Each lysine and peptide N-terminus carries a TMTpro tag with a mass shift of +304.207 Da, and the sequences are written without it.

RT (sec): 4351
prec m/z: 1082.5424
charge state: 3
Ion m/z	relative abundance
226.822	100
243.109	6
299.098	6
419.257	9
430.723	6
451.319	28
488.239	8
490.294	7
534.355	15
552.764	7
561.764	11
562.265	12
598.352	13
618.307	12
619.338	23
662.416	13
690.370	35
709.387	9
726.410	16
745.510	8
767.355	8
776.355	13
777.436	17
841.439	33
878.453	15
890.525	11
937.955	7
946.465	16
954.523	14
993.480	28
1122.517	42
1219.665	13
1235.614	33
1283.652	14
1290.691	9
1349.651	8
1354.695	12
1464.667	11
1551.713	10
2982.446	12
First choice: NAEASTDELNDSLNLASNQLDQM[+15.9949]K
Estimated confidence: 99%
Mods: oxidation on M23; Formula: C121[13C]14H223N33[15N]4O52S; Calculated monoisotopic mass: 3244.6015 Da; Matched intensity: 66%; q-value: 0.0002; Precursor neutral mass: 3244.605 Da
Fragment annotation: NQ internal = 243.109, b(1) = 419.257, y(1) = 451.319, b(2) = 490.294, y(2)-CH4SO = 534.355, y(2) = 598.352, b(3) = 619.338, y(3)-CH4SO = 662.416, b(4) = 690.370, y(3)-NH3 = 709.387, y(3) = 726.410, y(4)-CH4SO = 777.436, y(4) = 841.439, b(6) = 878.453, y(5)-CH4SO = 890.525, y(5) = 954.523, b(7) = 993.480, b(8) = 1122.517, y(8)-CH4SO = 1219.665, b(9) = 1235.614, y(8) = 1283.652, y(9)-CH4SO = 1290.691, b(10) = 1349.651, y(9) = 1354.695, b(11) = 1464.667, b(12) = 1551.713

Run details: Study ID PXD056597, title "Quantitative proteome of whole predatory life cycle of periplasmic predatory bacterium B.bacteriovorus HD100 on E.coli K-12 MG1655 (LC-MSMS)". Biological source: Bdellovibrio bacteriovorus HD100. Cell pellets boiled in SDS/DTT, SP3 cleanup, trypsin digestion, TMTpro 18-plex labelling with pooled reference, high-pH reversed-phase prefractionation into 9 pools, nano-LC C18 DDA on Orbitrap with HCD. Sample conditions: strain: HD100 and K-12 MG1655; material: cell pellet; genotype: wild type; medium: Ca/HEPES buffer. The digestion used trypsin. For these measurements the instrument was Orbitrap Fusion Lumos.